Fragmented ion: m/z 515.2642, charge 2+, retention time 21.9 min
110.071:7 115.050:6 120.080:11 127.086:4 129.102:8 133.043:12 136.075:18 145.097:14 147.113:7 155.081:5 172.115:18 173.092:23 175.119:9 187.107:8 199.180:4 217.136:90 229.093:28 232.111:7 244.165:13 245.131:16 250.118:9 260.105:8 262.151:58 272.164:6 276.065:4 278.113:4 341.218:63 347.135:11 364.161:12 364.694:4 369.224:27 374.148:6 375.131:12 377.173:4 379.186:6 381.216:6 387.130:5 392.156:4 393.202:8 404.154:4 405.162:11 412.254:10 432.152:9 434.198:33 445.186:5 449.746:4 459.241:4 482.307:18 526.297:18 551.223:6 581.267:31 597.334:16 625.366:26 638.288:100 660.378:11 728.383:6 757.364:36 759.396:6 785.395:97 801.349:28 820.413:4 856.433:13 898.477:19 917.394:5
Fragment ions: 147.11 -> y1 +K; 244.17 -> y2 +P; 341.22 -> y3 +P; 412.25 -> y4 +A; 526.30 -> y5 +N; 625.37 -> y6 +V; 785.40 -> y7 +C(cam); 393.20 -> y7++; 898.48 -> y8 +L; 449.75 -> y8++; 245.13 -> b2 +ML; 405.16 -> b3 +C(cam); 129.10 -> y1-H2O; 217.14 -> a2; 374.15 -> internal C(cam)VN; 445.19 -> internal C(cam)VNA; 133.04 -> Imm-C(cam)
Peptide: MLC(cam)VNAPPK - very strong
Mods: carbamidomethylation on C3 | Mass error: -0.8 ppm | Bond coverage: 8 of 8 | Protein: Protein FAM98A (FAM98A, Q8NCA5) | Residues: 124-132 | Precursor neutral mass: 1028.514 Da | Residues whose order the peaks leave open: none
Probably mixed in: TAVC(cam)DIPPR, charge 2, m/z 514.76; its peaks: 173.09 -> b2; 175.12 -> y1; 369.22 -> y3; 482.31 -> y4; 597.33 -> y5; 757.36 -> y6; 856.43 -> y7

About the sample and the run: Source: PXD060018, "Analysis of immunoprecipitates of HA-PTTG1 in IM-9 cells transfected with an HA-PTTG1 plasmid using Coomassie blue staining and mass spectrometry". The sample under study is from Homo sapiens. The study identifies proteins interacting with PTTG1 in the myeloma cell line IM-9. Sample details: strain: IM-9; material: cells; genotype: overexpression of HA-PTTG1; treatment: anti-HA immunoprecipitation (bait HA-PTTG1); extract: anti-HA agarose immunoprecipitate, SDS-PAGE gel bands. Protein digestion was performed with trypsin. Instrument used: LTQ Orbitrap. Fragmentation used: HCD.